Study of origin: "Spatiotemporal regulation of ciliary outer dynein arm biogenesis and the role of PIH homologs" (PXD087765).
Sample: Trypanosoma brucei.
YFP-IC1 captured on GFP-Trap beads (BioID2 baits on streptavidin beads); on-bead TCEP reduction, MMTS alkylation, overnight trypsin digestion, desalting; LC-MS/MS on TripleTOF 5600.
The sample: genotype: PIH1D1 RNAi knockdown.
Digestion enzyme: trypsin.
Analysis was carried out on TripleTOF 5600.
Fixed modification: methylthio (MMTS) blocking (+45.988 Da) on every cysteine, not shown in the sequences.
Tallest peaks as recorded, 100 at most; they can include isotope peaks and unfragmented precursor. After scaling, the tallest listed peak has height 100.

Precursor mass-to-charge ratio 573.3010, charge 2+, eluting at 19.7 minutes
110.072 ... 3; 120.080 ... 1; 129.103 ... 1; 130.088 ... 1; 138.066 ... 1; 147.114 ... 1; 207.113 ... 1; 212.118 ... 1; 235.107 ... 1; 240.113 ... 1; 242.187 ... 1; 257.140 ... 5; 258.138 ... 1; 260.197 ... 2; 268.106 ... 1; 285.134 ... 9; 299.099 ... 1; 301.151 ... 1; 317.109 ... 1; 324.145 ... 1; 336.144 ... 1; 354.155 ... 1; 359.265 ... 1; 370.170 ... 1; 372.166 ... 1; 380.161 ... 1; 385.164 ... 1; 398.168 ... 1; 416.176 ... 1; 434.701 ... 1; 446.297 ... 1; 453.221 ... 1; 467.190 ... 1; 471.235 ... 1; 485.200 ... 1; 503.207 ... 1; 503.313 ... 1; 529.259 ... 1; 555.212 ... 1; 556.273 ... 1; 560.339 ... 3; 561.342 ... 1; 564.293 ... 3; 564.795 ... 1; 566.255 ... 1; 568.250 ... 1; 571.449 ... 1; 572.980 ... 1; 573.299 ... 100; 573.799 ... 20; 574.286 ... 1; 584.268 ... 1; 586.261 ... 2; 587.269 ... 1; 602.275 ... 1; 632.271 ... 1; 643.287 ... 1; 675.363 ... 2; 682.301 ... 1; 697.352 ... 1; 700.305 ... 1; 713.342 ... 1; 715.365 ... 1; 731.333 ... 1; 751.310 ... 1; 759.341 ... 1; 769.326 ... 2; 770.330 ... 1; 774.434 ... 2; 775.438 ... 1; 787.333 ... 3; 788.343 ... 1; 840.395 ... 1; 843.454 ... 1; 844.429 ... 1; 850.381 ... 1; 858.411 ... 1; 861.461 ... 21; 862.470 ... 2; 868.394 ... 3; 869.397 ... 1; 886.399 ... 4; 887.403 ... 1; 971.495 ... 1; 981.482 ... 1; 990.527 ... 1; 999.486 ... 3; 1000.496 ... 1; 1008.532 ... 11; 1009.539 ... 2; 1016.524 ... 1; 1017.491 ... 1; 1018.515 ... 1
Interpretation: HFSVDGGSVLK (0.99)
Mods: none | Chemical formula: C51H80N14O16 | Mass error: -0.2 ppm | Share of listed intensity explained: 95% | Bonds covered: 10 of 10 | Protein match: Dynein intermediate chain, putative (Tb11.02.2640, Q385R8) | Residues: 73-83 | Residues the ladder does not order: none
Labelled peaks:
ion	m/z
precursor++	573.299
y9	861.461
precursor++ M+1	573.799
y10	1008.532
b2	285.134
a2	257.140
b9	886.399
precursor-H2O++	564.293
y6	560.339
imm. H	110.072
b10	999.486
b8	787.333
b9-H2O	868.394
y9 M+1	862.470
b8-H2O	769.326
y7	675.363
b5	586.261
y8	774.434
y10 M+1	1009.539
y2	260.197
y1	147.114
b7	700.305
a9	858.411
b3	372.166
precursor-H2O++ M+1	564.795
b4	471.235
y1-H2O	129.103
y9-H2O	843.454
b4-H2O	453.221
b9 M+1	887.403
y1-NH3	130.088
b9-H2O M+1	869.397
y3	359.265
b3-H2O	354.155
a10	971.495
b8-H2O M+1	770.330
b10-H2O	981.482
y4	446.297
b8 M+1	788.343
y10-H2O	990.527
b10 M+1	1000.496
y5	503.313
y9-NH3	844.429
y6 M+1	561.342
b6	643.287
y8 M+1	775.438
b9-H2O++	434.701
b8-H2O++	385.164
a8	759.341
b5-H2O	568.250
b7-H2O	682.301
DGGS internal	317.109
y2-H2O	242.187
GGSV internal	301.151
b5 M+1	587.269
imm. F	120.080
FS-CO internal	207.113
FS internal	235.107